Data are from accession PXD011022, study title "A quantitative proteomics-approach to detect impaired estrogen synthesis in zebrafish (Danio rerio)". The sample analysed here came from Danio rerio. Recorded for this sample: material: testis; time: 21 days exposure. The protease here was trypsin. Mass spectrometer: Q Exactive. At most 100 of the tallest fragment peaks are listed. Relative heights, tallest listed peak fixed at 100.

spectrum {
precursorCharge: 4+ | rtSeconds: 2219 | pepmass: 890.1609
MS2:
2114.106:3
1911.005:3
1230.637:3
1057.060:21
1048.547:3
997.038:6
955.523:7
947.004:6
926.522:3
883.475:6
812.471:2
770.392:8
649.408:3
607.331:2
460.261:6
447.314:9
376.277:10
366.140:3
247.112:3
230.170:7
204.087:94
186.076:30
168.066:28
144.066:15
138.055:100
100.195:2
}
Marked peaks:
  376.277 y1
  447.314 y2
  649.408 y4
  812.471 y5
  926.522 y6
  460.261 b2
  607.331 b3
  770.392 b4
  883.475 b5
  138.055 HexNAc fragment
  144.066 HexNAc fragment
  168.066 HexNAc-2H2O
  186.076 HexNAc-H2O
  204.087 HexNAc
  366.140 HexHexNAc
  955.523 Y0 2+
  1057.060 Y1 2+
  230.170 tag ion
Best match: [TMT6plex]-TEFYLTNYTTAK[TMT6plex] with an N-glycan of about 1648 Da, composition not settled
Match probability: 90%
Neutral mass: 3556.614 Da